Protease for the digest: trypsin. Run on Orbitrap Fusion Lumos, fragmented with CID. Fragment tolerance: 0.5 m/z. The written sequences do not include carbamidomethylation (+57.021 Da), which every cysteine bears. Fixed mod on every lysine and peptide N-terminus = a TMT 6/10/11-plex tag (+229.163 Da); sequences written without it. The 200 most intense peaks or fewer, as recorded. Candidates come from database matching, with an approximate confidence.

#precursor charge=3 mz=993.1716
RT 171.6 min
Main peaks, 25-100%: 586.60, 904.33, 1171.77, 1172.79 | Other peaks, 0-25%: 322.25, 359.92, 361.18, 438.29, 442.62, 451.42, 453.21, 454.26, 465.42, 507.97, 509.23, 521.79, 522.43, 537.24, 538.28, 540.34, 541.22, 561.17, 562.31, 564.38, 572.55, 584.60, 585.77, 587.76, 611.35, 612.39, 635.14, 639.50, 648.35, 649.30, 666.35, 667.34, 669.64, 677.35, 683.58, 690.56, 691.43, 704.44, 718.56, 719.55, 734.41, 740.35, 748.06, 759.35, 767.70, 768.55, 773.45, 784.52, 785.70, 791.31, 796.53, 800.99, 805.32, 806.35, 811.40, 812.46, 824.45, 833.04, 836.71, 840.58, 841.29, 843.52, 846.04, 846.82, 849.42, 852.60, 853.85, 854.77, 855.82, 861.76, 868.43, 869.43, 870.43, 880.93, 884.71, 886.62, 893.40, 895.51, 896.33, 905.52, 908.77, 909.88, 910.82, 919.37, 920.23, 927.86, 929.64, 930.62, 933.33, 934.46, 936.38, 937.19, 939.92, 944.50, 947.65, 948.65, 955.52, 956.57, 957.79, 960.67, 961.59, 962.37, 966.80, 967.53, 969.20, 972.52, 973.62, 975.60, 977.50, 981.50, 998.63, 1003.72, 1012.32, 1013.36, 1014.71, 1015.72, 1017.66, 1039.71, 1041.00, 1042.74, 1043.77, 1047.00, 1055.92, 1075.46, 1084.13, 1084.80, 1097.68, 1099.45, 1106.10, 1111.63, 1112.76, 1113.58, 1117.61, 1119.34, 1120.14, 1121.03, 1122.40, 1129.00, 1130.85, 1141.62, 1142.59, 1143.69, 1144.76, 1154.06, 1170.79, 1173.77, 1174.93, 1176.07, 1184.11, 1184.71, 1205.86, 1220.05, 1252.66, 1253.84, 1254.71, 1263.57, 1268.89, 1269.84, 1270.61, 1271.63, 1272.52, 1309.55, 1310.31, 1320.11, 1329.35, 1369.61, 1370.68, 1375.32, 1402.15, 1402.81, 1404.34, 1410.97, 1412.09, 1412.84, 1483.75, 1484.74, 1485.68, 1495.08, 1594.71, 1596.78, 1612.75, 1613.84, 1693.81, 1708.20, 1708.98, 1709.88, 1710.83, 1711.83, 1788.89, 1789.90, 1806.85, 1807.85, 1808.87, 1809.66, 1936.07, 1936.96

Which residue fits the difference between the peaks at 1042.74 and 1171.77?
The residue mass of glutamate (E) is 129.04, which matches the gap of 129.03.

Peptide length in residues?
Length: 22 residues.

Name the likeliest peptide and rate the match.
#1 MKPNIEPPENVEWSGAEASMFR (0.99)

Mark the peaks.
904.33 y16²⁺
1171.77 b6
586.60 b6²⁺
1172.79 b6 M+1
919.37 b12²⁺
854.77 b11²⁺
805.32 b10²⁺
1270.61 y11
635.14 b7²⁺
1141.62 y10
955.52 y9
1271.63 y11 M+1
1142.59 y10 M+1
1806.85 y16
465.42 b4²⁺
868.43 y8
956.57 y9 M+1
718.56 b2
1055.92 b14²⁺
748.06 b9²⁺
1710.83 y15 M+1
611.35 y5
1709.88 y15
1042.74 b5
1483.75 y13
1012.32 b13²⁺
1014.71 a5
719.55 b2 M+1
929.64 b4
811.40 y7
869.43 y8 M+1
612.39 y5 M+1
930.62 b4 M+1
1043.77 b5 M+1
812.46 y7 M+1

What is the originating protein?
Histone-lysine N-methyltransferase EZH2 (EZH2, Q15910), residues 420 to 441.

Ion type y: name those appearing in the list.
y5, y7, y8, y9, y10, y11, y13, y15 and y16.

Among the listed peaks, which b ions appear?
b2, b4, b5, b6, b7, b9, b10, b11, b12, b13 and b14.